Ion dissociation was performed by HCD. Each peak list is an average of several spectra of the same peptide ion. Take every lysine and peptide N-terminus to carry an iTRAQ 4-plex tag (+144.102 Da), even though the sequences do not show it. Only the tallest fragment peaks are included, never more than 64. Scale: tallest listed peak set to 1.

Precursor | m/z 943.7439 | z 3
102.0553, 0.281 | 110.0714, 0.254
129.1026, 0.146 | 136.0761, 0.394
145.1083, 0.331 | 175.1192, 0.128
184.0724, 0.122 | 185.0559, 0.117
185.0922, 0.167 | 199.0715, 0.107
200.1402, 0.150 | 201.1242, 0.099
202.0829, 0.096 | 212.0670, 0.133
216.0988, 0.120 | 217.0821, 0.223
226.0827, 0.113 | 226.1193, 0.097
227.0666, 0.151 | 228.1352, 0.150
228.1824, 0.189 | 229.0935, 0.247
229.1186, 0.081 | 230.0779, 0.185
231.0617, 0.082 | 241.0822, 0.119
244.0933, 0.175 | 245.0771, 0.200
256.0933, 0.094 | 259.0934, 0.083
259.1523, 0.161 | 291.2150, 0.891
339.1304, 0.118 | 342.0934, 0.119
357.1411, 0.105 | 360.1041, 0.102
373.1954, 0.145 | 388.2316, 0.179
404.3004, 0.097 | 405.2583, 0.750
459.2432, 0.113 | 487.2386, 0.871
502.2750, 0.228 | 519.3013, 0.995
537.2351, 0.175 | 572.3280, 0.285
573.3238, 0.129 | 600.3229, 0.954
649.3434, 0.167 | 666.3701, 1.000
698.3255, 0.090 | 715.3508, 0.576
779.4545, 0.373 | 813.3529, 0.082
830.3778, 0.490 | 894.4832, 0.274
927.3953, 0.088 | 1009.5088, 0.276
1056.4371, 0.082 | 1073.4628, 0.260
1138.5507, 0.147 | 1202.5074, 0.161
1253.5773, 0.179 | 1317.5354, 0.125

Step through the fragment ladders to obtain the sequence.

With a charge of 3+, the precursor at m/z 943.7439 amounts to 2828.210 Da as a neutral molecule.

y series, C-terminal residue first, counted from water plus a proton (19.018):
y1 291.2150: +272.1972 = K(+144.10)
y2 405.2583: +114.0433 = N
y3 519.3013: +114.0430 = N
y4 666.3701: +147.0688 = F
y5 779.4545: +113.0844 = L/I
y6 894.4832: +115.0287 = D
y7 1009.5088: +115.0256 = D
y8 1138.5507: +129.0419 = E
y9 1253.5773: +115.0266 = D
Whole peptide (MH+) minus the last y ion: 1575.64 = a stretch of undetermined residues

Stepping through the b ions from the N-terminus, beginning from a proton (1.007):
b1 259.1523: +258.1450 = N with the terminal +144.10
b2 373.1954: +114.0431 = N
b3 487.2386: +114.0432 = N
b4 600.3229: +113.0843 = L/I
b5 715.3508: +115.0279 = D
b6 830.3778: +115.0270 = D
b8 1073.4628: +243.0850 = perhaps D + Q, or E + N, or G + W (order unknown)
b9 1202.5074: +129.0446 = E
b10 1317.5354: +115.0280 = D

Joining the ladders at b 1317.5354 and y 1253.5773: 259.11 = perhaps C + R, or M + Q (order unknown)

Putting the steps together: NNNLDD<243.0850>ED<259.11>DEDDLFNNK. This is not a full sequence. Mass does not tell L from I, so L stands for either.

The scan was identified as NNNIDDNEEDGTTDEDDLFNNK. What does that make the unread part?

NE accounts for the 243.0850 gap (calc. 243.086).
GTT accounts for the 259.11 gap (calc. 259.117).
Peptide mass: 2828.210 Da (calculated).

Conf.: secure
Identified fragments: 291.2150 is y1; 405.2583 is y2; 519.3013 is y3; 666.3701 is y4; 779.4545 is y5; 894.4832 is y6; 1009.5088 is y7; 1138.5507 is y8; 1253.5773 is y9; 259.1523 is b1; 373.1954 is b2; 487.2386 is b3; 600.3229 is b4; 715.3508 is b5; 830.3778 is b6; 1073.4628 is b8; 1202.5074 is b9; 1317.5354 is b10; 388.2316 is y2-NH3; 502.2750 is y3-NH3; 649.3434 is y4-NH3; 698.3255 is b5-NH3; 813.3529 is b6-NH3; 927.3953 is b7-NH3; 1056.4371 is b8-NH3; 459.2432 is a3; 572.3280 is a4; 199.0715 is internal-TD-H2O; 200.1402 is internal-NI-CO; 201.1242 is internal-ID-CO; 202.0829 is internal-DN-CO; 216.0988 is internal-NE-CO; 217.0821 is internal-TD; 226.0827 is internal-NE-H2O; 227.0666 is internal-ED-H2O; 228.1352 is internal-NI; 229.0935 is internal-NN; 229.1186 is internal-ID; 230.0779 is internal-DN; 231.0617 is internal-DD; 241.0822 is internal-EE-H2O; 244.0933 is internal-NE; 245.0771 is internal-ED; 259.0934 is internal-EE; 342.0934 is internal-DED-H2O; 360.1041 is internal-DED; 102.0553 is immonium E; 145.1083 is intact tag; 573.3238 is a4 13C